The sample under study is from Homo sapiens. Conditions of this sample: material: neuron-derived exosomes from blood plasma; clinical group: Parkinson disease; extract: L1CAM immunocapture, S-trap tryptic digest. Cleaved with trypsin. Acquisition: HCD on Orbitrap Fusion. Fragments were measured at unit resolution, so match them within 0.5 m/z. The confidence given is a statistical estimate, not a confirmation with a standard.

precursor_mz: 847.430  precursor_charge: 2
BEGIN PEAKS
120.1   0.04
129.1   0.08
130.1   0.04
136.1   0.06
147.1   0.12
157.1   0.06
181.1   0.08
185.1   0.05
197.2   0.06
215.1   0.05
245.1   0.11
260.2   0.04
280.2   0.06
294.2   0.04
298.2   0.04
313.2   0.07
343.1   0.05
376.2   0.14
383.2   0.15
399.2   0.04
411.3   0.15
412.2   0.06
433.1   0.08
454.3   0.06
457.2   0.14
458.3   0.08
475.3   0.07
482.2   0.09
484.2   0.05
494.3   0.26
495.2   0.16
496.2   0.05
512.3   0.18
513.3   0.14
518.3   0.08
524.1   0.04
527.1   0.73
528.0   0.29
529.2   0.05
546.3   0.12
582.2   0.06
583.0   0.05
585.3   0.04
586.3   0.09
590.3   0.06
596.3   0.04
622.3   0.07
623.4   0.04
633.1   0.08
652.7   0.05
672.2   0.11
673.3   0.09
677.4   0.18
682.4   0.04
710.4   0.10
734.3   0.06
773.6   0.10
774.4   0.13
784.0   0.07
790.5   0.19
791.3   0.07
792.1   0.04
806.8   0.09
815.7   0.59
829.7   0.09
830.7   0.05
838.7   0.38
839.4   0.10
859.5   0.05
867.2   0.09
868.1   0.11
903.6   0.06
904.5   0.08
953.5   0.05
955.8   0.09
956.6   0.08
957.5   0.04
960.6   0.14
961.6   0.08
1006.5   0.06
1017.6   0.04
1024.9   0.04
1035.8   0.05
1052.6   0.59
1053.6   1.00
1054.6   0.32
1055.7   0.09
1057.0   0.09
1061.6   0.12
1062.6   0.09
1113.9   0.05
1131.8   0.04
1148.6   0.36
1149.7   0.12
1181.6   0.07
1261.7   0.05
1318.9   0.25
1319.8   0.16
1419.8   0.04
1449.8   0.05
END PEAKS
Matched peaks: 147.1 [y1 +K], 260.2 [y2 +I], 475.3 [y4 +SQ], 590.3 [y5 +D], 677.4 [y6 +S], 790.5 [y7 +I], 903.6 [y8 +I], 960.6 [y9 +G], 1061.6 [y10 +T], 1148.6 [y11 +S], 1261.7 [y12 +L], 1318.9 [y13 +G], 1449.8 [y14 +M], 245.1 [b2 +M(ox)P], 376.2 [b3 +M], 433.1 [b4 +G], 546.3 [b5 +L], 734.3 [b7 +ST], 791.3 [b8 +G], 904.5 [b9 +I], 1017.6 [b10 +I], 129.1 [y1-H2O], 457.2 [y4-H2O], 120.1 [a1], 518.3 [a5], 838.7 [precursor-H2O^2], 961.6 [y9+i], 1062.6 [y10+i], 1149.7 [y11+i], 1319.8 [y13+i]
Call: M(ox)PMGLSTGIISDSQIK
How sure: very likely, 90%
Could also be: MPM(ox)GLSTGIISDSQIK (long shot, 10%)
Calculated mass: 1692.8426 Da
Share of listed intensity explained: 30%
Protein: Coagulation factor V (F5, P12259)
Protein positions: 1909-1924
Organism: Homo sapiens
Observed mass: 1692.845 Da
Order taken from the database: M1-P2, S13-Q14